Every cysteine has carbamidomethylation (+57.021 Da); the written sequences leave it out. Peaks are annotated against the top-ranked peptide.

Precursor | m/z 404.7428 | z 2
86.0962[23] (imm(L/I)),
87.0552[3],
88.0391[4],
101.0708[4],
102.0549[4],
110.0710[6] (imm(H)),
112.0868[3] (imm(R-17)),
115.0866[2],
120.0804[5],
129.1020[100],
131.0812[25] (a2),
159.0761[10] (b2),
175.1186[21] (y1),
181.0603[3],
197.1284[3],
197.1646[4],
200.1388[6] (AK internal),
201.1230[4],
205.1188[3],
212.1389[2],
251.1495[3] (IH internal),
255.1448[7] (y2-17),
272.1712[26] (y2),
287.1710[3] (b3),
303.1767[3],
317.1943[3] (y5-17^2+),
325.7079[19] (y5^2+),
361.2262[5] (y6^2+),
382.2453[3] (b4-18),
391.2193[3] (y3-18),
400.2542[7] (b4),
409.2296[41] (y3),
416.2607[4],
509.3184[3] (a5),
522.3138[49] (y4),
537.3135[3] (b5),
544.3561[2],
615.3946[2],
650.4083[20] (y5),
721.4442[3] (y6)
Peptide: SAKIHPR
Match probability: 99%
Modifications: none
Elemental formula: C35H61N13O9
Intensity explained: 66%
Bonds covered: 6 of 6
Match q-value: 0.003
Measured neutral mass: 807.471 Da
Cleavage: one end was not made by the enzyme
Residues whose order the peaks leave open: none

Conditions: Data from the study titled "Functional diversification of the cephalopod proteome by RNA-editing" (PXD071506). The study's record names Homo sapiens and Doryteuthis pealeii. Digest: trypsin. The measurements used Orbitrap Exploris 480 as the mass spectrometer and HCD for fragmentation.